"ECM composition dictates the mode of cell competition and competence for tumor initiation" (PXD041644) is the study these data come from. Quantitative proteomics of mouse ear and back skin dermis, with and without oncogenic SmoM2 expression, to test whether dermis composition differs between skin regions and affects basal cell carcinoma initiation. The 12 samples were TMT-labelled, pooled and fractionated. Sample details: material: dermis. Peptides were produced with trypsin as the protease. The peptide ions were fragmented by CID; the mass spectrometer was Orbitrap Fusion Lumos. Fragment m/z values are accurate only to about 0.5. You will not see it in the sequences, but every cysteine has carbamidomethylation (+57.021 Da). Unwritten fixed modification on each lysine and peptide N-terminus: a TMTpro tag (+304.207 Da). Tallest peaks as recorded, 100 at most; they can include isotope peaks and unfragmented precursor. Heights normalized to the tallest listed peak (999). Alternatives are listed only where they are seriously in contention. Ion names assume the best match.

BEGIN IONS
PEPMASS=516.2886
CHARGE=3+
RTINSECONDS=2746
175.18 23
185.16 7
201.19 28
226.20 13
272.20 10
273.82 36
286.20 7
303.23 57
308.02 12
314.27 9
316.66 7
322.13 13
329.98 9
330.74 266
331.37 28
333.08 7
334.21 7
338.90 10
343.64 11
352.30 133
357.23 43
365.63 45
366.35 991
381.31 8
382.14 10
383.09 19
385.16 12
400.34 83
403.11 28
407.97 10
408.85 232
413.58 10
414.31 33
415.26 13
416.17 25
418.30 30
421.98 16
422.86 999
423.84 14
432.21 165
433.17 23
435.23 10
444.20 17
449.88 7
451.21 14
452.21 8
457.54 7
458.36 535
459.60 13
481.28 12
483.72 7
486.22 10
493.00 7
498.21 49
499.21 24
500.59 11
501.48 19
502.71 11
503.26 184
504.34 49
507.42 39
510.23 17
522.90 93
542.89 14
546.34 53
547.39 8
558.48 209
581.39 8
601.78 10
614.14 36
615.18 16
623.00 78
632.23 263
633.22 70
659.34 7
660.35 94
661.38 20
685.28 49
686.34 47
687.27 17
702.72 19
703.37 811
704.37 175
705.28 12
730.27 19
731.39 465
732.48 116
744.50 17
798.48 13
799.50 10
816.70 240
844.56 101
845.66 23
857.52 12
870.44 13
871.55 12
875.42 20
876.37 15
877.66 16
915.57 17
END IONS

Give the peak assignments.
y1 +R 175.18
y2 +Q 303.23
y3 +E 432.21
y4 +A 503.26
y5 +E 632.23
y6 +A 703.37
y6^2 352.30
y7^2 +I 408.85
b1 +L 418.30
b2 +Q 546.34
b3 +N 660.35
b3^2 330.74
b4 +A 731.39
b4^2 366.35
b5 +I 844.56
b5^2 422.86
b6^2 +A 458.36
b7^2 +E 522.90
b8^2 +A 558.48
b9^2 +E 623.00
y6-H2O 685.28
y3+i 433.17
y4+i 504.34
b2+i 547.39
y5+i 633.22
b3+i 661.38
y6+i 704.37
b4+i 732.48
b5+i 845.66

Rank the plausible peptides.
{"LQNAIAEAEQR": 0.99}

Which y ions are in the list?
y1, y2, y3, y4, y5, y6 and y7.

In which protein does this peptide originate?
Keratin, type II cytoskeletal 5 (Krt5, Q922U2), residues 404 to 414.